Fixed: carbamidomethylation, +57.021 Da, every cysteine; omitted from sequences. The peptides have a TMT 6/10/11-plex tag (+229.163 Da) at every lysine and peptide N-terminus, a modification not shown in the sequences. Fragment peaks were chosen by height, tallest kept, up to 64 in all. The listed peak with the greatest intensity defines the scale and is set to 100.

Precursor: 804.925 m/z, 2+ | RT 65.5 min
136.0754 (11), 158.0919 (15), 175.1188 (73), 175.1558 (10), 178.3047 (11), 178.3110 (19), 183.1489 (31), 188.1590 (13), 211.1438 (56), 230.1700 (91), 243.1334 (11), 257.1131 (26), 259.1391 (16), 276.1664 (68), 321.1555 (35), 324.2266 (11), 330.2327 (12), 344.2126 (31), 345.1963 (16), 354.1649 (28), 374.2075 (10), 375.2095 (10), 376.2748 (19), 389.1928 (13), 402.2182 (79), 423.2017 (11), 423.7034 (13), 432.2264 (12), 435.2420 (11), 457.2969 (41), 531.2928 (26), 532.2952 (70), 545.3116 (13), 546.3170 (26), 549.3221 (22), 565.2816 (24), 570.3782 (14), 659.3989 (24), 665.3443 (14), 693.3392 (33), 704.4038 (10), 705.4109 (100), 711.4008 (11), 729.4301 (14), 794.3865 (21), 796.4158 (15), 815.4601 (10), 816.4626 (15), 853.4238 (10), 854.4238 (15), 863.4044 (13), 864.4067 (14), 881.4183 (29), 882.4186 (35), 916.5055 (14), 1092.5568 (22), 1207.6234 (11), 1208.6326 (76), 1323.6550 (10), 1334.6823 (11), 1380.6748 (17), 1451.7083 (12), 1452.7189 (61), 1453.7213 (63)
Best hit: GDYQTSPLLETR
Probability correct: 99%
PTMs: only the fixed ones; Chemical formula: C67[13C]4H114N17[15N]O24; Intensity explained: 34%; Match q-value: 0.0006; Protein: Scinderin (Scin, Q60604); Residues: 597-608
Identified fragments: 175.1188: y1 | 276.1664: y2 | 815.4601: y7 | 916.5055: y8 | 1207.6234: y10 | 402.2182: b2 | 565.2816: b3 | 693.3392: b4 | 794.3865: b5 | 881.4183: b6 | 158.0919: y1-NH3 | 259.1391: y2-NH3 | 711.4008: y6-NH3 | 863.4044: b6-H2O | 665.3443: a4 | 853.4238: a6 | 796.4158: precursor-NH3^2 | 324.2266: internal-PLL | 136.0754: Imm-Y | 230.1700: whole tag

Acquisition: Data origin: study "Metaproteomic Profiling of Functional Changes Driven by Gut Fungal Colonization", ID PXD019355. organism=Mus musculus. Recorded for this sample: material: jejunal tissue. Cleaved with trypsin. Fragmentation was carried out by HCD, with Orbitrap Fusion Lumos as the instrument.